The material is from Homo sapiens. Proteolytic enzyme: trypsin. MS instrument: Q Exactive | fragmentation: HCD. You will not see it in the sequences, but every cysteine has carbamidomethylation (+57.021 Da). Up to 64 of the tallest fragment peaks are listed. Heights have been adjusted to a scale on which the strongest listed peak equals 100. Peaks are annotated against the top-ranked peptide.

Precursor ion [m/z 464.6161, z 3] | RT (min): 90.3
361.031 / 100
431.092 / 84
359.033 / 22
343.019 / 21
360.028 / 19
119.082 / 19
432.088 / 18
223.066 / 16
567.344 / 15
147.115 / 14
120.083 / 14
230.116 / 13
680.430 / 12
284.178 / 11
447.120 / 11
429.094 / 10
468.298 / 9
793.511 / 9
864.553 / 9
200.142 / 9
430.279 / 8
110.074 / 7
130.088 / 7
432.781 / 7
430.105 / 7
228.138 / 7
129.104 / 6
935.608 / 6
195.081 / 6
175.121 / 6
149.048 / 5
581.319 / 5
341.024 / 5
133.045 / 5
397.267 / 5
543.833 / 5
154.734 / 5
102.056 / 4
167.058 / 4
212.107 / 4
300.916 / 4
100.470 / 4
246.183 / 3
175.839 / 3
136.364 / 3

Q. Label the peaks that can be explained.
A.
immonium H 110.074
y1 175.121
b2-H2O 212.107
b2 230.116
y5^2 284.178
y4 430.279
y8^2 432.781
y9^2 468.298
y5 567.344
b6-H2O 581.319
y6 680.430
y7 793.511
y8 864.553

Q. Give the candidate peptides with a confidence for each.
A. TQNLAALLHAIAR
How sure: near certain